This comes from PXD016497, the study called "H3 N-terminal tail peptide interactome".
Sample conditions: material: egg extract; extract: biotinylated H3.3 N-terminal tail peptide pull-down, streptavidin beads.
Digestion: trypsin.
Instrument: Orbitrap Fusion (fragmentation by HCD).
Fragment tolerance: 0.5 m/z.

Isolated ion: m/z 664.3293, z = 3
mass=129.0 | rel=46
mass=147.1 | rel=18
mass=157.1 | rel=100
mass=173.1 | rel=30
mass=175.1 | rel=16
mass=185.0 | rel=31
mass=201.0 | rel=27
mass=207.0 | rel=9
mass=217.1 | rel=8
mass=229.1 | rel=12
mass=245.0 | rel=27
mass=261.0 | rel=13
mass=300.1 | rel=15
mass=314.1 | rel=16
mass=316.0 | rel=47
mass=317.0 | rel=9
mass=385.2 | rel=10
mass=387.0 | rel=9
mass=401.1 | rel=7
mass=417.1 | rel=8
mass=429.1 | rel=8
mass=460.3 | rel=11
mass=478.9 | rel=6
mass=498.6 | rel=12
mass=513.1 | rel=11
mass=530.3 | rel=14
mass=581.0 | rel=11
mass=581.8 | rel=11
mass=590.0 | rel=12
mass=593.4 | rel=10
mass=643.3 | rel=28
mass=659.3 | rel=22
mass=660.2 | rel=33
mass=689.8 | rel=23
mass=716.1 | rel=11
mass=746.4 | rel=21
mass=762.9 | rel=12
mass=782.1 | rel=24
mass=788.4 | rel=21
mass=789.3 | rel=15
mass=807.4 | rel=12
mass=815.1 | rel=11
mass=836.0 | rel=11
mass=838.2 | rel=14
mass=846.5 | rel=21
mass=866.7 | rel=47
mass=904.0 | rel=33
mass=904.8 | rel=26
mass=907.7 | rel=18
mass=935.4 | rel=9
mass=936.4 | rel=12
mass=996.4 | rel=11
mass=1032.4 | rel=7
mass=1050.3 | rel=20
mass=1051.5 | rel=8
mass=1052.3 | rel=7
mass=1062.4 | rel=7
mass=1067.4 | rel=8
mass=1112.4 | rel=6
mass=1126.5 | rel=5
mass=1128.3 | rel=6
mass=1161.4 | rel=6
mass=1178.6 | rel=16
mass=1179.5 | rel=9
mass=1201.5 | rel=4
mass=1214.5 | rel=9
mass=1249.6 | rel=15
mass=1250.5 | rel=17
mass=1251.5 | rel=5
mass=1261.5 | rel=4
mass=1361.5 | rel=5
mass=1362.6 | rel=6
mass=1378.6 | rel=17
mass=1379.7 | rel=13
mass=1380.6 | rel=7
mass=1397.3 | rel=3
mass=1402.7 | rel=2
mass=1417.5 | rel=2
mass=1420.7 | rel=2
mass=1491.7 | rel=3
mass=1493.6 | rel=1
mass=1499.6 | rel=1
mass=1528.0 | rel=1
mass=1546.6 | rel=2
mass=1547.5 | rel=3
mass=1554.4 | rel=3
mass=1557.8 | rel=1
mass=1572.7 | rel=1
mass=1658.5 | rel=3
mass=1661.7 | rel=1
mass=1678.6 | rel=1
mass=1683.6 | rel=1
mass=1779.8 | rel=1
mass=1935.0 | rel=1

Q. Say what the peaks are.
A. 147.1 y1; 261.0 y2; 530.3 y4; 659.3 y5; 935.4 y7; 1050.3 y8; 1178.6 y9; 590.0 y9^2; 1249.6 y10; 1378.6 y11; 689.8 y11^2; 460.3 y11^3; 1491.7 y12; 746.4 y12^2; 782.1 y13^2; 846.5 y14^2; 904.0 y15^2; 185.0 b2; 300.1 b3; 429.1 b4; 593.4 b11^2; 129.0 y1-H2O; 788.4 y6-H2O; 1032.4 y8-H2O; 1161.4 y9-NH3; 1361.5 y11-NH3; 157.1 a2; 401.1 a4; 1051.5 y8 M+1; 1179.5 y9 M+1; 1379.7 y11 M+1

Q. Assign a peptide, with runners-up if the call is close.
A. ALDEALEAQDEFERLNK
Reliability: confident, 99%

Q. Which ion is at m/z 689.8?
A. At m/z 689.8 the ion is y11^2, which denotes the last 11 residues (EAQDEFERLNK), charge 2+.